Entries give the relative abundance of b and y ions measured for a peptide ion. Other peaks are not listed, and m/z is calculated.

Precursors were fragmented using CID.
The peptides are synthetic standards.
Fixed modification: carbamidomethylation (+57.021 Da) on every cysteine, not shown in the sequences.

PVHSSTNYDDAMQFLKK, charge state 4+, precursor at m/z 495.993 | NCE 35
-----
211.113;3 b4++
254.629;9 b5++
305.153;6 b6++
332.213;3 y5++
334.187;12 b3+
362.175;12 b7++
388.292;3 y3+
397.733;9 y6++
420.209;15 y10+++
421.219;9 b4+
433.252;24 y7++
443.706;6 b8++
458.224;6 y11+++
490.765;6 y8++
508.251;6 b5+
535.360;12 y4+
548.279;73 y9++
549.928;12 y14+++
558.733;15 b10++
594.252;12 b11++
595.614;6 y15+++
609.299;6 b6+
628.637;9 y16+++
629.810;100 y10++
663.419;12 y5+
686.832;73 y11++
723.342;15 b7+
737.356;33 y12++
780.872;6 y13++
794.459;3 y6+
-----

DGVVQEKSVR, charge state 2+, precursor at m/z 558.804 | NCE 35
-----
173.056;1 b2+
175.119;3 y1+
272.124;19 b3+
274.187;2 y2+
361.219;14 y3+
371.193;4 b4+
373.711;3 y6++
423.246;42 y7++
472.780;6 y8++
489.314;19 y4+
499.251;2 b5+
501.291;100 y9++
618.357;24 y5+
628.294;4 b6+
746.416;35 y6+
843.421;2 b8+
845.484;23 y7+
942.489;2 b9+
-----

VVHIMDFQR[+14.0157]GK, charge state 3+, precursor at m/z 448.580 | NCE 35
-----
199.144;6 b2+
251.658;2 y4++
325.193;40 y5++
336.203;7 b3+
374.251;2 y3+
382.706;69 y6++
421.715;2 b7++
502.310;1 y4+
504.768;13 y8++
570.803;1 b9++
573.298;100 y9++
622.832;8 y10++
649.378;1 y5+
695.354;10 b6+
764.405;1 y6+
895.445;2 y7+
-----

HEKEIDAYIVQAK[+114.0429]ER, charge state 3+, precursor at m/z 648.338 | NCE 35
-----
267.109;4 b2+
304.162;12 y2+
373.201;11 y5++
376.682;3 b6++
395.204;2 b3+
412.201;4 b7++
422.735;20 y6++
479.277;21 y7++
493.733;27 b8++
524.246;4 b4+
546.299;53 y3+
550.275;74 b9++
560.809;3 y8++
596.328;9 y9++
599.809;46 b10++
617.337;90 y4+
637.330;20 b5+
663.838;28 b11++
699.357;26 b12++
710.383;3 y11++
745.395;100 y5+
752.357;12 b6+
774.904;4 y12++
820.426;27 b13++
823.394;9 b7+
838.952;11 y13++
844.464;71 y6+
884.947;20 b14++
903.473;6 y14++
957.548;16 y7+
986.458;15 b8+
1099.542;18 b9+
1120.611;2 y8+
1191.648;1 y9+
1198.610;8 b10+
-----

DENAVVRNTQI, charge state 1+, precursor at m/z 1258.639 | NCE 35
-----
430.157;2 b4+
529.225;2 b5+
628.294;1 b6+
631.352;2 y5+
730.421;1 y6+
784.395;6 b7+
829.489;2 y7+
898.438;3 b8+
900.526;4 y8+
999.485;2 b9+
1014.569;34 y9+
1127.544;8 b10+
1143.612;100 y10+
-----

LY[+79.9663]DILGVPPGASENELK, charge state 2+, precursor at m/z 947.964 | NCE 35
-----
472.148;2 b3+
585.232;3 b4+
698.316;2 b5+
719.357;1 y6+
755.338;4 b6+
847.416;1 y8+
854.406;56 b7+
1041.521;100 y10+
1140.589;1 y11+
1197.611;6 y12+
1310.695;1 y13+
-----

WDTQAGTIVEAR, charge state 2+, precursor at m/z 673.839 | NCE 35
-----
246.156;15 y2+
302.114;8 b2+
344.703;2 y6++
373.214;3 y7++
375.199;20 y3+
403.161;13 b3+
474.267;37 y4+
523.285;24 y10++
531.220;10 b4+
587.351;28 y5+
602.257;37 b5+
659.278;10 b6+
688.399;15 y6+
745.420;100 y7+
760.326;9 b7+
816.457;56 y8+
873.410;11 b8+
944.516;23 y9+
972.479;12 b9+
1045.564;34 y10+
1101.521;14 b10+
1160.591;3 y11+
1172.558;3 b11+
-----

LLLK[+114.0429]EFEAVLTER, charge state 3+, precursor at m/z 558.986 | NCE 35
-----
175.119;2 y1+
227.175;17 b2+
259.650;6 y4++
304.162;12 y2+
309.184;6 y5++
340.259;8 b3+
344.703;5 y6++
356.224;4 b5++
405.209;70 y3+
409.224;1 y7++
429.758;4 b6++
482.759;2 y8++
494.279;14 b7++
518.293;100 y4+
529.798;25 b8++
547.280;5 y9++
579.332;36 b9++
582.397;5 b4+
617.362;27 y5+
635.874;24 b10++
668.349;11 y10++
686.398;9 b11++
688.399;23 y6+
711.440;9 b5+
724.891;69 y11++
750.919;2 b12++
781.433;6 y12++
817.441;3 y7+
858.508;7 b6+
987.551;7 b7+
1058.588;9 b8+
1157.656;4 b9+
-----

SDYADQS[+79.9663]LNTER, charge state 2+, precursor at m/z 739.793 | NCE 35
-----
304.162;13 y2+
366.130;35 b3+
405.209;38 y3+
437.167;23 b4+
464.200;3 y7++
519.252;78 y4+
521.714;3 y8++
552.194;56 b5+
557.232;4 y9++
632.336;27 y5+
638.764;100 y10++
680.252;26 b6+
696.277;7 y11++
799.335;51 y6+
847.251;2 b7+
927.393;16 y7+
960.335;6 b8+
1042.420;62 y8+
1074.378;12 b9+
1113.457;38 y9+
1175.425;4 b10+
1276.521;2 y10+
1304.468;6 b11+
-----

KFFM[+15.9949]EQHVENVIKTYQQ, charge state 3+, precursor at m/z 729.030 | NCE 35
-----
275.135;4 y2+
276.171;2 b2+
423.239;1 b3+
438.198;3 y3+
482.721;26 b7++
532.255;19 b8++
539.246;5 y4+
570.274;2 b4+
596.776;45 b9++
611.327;1 y10++
653.798;48 b10++
667.341;25 y5+
679.857;12 y11++
699.317;12 b5+
703.332;99 b11++
743.886;6 y12++
759.874;45 b12++
780.425;63 y6+
808.407;3 y13++
823.922;8 b13++
827.376;10 b6+
874.445;11 b14++
879.493;22 y7+
881.925;5 y14++
955.459;32 y15++
955.977;21 b15++
964.435;22 b7+
993.536;26 y8+
1020.006;100 b16++
1028.994;57 y16++
1063.503;4 b8+
1122.579;30 y9+
1192.546;2 b9+
1221.647;6 y10+
1405.657;1 b11+
1518.741;3 b12+
-----

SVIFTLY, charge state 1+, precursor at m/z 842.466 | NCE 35
-----
295.165;3 y2+
396.213;1 y3+
447.260;6 b4+
543.281;10 y4+
548.308;21 b5+
656.365;8 y5+
661.392;100 b6+
-----

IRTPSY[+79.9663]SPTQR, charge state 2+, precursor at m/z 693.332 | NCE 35
-----
270.192;24 b2+
303.178;9 y2+
371.240;31 b3+
404.225;3 y3+
468.293;1 b4+
501.278;21 y4+
508.216;7 y8++
542.247;2 b9++
555.325;2 b5+
558.740;3 y9++
588.310;21 y5+
606.276;2 b10++
636.790;12 y10++
798.355;10 b6+
831.340;3 y6+
885.387;16 b7+
918.372;8 y7+
982.439;2 b8+
1015.424;100 y8+
1083.487;7 b9+
1116.472;49 y9+
1211.546;17 b10+
-----

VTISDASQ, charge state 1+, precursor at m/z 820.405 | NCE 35
-----
234.108;8 y2+
305.146;6 y3+
401.239;10 b4+
420.173;21 y4+
507.205;81 y5+
516.266;50 b5+
587.304;96 b6+
620.289;100 y6+
674.336;94 b7+
721.336;10 y7+
-----